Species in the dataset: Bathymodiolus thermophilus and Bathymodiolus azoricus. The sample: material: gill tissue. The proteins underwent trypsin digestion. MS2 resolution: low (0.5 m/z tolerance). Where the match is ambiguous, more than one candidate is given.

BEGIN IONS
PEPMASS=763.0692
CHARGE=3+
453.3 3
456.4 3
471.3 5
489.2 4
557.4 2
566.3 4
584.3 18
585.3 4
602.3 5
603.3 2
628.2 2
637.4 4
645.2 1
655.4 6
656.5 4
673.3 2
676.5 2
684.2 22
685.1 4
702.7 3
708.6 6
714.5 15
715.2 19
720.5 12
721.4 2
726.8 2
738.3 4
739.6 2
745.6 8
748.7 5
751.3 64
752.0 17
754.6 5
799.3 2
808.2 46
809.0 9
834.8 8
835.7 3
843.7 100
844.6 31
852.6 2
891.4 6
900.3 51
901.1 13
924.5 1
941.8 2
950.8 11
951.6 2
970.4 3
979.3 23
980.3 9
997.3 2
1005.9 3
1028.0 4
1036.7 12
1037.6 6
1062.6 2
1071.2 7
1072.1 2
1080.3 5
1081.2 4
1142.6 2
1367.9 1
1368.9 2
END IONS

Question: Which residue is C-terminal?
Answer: It is lysine (K).

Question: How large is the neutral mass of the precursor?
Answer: Subtract 1.00728 from the m/z and multiply the result by 3: 2286.186 Da.

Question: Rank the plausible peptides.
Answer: GASDGTIATFPTNTTTHLQIIK, 99%

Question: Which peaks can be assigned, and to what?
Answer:
- b6, 489.2
- b7-18, 584.3
- b7-18 M+1, 585.3
- b7, 602.3
- b7 M+1, 603.3
- b8-18, 655.4
- b8, 673.3
- y12(2+), 684.2
- y20(3+), 720.5
- y6, 751.3
- y14(2+), 808.2
- y15(2+), 843.7
- y16(2+), 900.3
- y17(2+), 950.8
- y18(2+), 979.3
- y19(2+) or y9-18, 1036.7
- y20(2+), 1080.3

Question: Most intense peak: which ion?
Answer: The peak at m/z 843.7 is assigned to y15(2+), which represents the last 15 residues (ATFPTNTTTHLQIIK), charge 2+.

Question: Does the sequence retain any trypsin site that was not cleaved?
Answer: No missed sites.

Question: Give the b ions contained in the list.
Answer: b6, b7 and b8.

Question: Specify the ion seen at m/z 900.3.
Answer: The ion at m/z 900.3 is y16(2+), corresponding to the last 16 residues (IATFPTNTTTHLQIIK), charge 2+.